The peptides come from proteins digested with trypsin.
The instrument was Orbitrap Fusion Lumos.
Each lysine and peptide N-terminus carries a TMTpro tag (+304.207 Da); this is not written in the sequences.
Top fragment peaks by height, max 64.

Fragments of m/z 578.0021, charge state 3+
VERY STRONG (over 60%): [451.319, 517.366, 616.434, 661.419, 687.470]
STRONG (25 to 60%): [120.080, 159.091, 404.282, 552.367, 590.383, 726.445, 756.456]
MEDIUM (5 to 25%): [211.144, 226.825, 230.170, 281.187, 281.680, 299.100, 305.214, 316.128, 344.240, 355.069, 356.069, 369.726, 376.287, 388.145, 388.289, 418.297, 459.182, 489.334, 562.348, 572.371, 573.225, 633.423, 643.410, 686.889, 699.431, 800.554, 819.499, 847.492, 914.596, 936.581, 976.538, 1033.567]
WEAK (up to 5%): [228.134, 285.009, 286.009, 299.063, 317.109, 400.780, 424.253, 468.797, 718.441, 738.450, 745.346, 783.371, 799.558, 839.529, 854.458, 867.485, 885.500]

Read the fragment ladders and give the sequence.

The precursor at m/z 578.0021 with charge 3+ has a neutral mass of 1730.984 Da.

Reading from the C-terminal end, the y series starts at water plus a proton (19.018):
y1 451.319: +432.301 = K(+304.21)
y2 552.367: +101.048 = T
y3 699.431: +147.064 = F
y4 756.456: +57.025 = G
y5 885.500: +129.044 = E
The whole peptide (MH+) lies 846.49 above the last y ion, matching a stretch that the mass alone does not identify

From a start of one proton (1.007), the b ions read from the N-terminal end:
b1 418.297: +417.290 = L/I with the terminal +304.21
b2 489.334: +71.037 = A
b3 590.383: +101.049 = T
b4 661.419: +71.036 = A
b5 847.492: +186.073 = W
b6 976.538: +129.046 = E
b7 1033.567: +57.029 = G
From: last b ion; to: whole peptide (MH+ - H2O); difference: 680.41 = a stretch that the mass alone does not identify

The spectrum matches LATAWEGFTK, whose calculated mass is 1730.985 Da. Caveat: nothing in these steps tells L from I.

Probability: 0.99
Peak identities:
451.32  y1
661.42  b4
552.37  y2
120.08  imm F
159.09  imm W
590.38  b3
756.46  y4
847.49  b5
643.41  b4-H2O
305.21  intact tag
489.33  b2
418.30  b1
572.37  b3-H2O
699.43  y3
633.42  a4
1033.57  b7
369.73  y4-H2O^2
819.50  a5
316.13  int. WE
976.54  b6
867.49  y5-H2O
885.50  y5
738.45  y4-H2O
Looks chimeric with: VIVAINSDANAPIFQK, charge 4, m/z 577.84; its peaks: b2 517.37, b3 616.43, b4 687.47, y3 726.45, b5 800.55, y4 839.53, b6 914.60, y5 936.58